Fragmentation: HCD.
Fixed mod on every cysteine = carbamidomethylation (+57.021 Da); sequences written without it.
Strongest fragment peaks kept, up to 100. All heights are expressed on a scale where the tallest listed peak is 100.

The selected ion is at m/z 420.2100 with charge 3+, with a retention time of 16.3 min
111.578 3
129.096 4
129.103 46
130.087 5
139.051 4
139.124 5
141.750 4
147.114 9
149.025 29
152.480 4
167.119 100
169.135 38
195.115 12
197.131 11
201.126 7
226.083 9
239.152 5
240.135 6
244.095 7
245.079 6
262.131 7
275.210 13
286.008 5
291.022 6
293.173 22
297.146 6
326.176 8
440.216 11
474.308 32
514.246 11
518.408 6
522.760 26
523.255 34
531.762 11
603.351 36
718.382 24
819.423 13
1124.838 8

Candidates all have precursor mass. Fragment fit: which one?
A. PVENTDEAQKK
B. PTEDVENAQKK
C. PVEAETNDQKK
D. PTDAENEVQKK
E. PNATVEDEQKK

Best fit: A

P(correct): 0.90
Matched peaks:
y1-H2O+: 129.103
a2+: 169.135
y5+: 603.351
b5-H2O+: 523.255
y4+: 474.308
y9-H2O++: 522.760
y6+: 718.382
y5-H2O++: 293.173
y7+: 819.423
y2+: 275.210
y9++: 531.762
b2+: 197.131
b4+: 440.216
internal-EN-H2O: 226.083
y1+: 147.114
b3+: 326.176
internal-EN: 244.095
internal-DE: 245.079
y1-NH3+: 130.087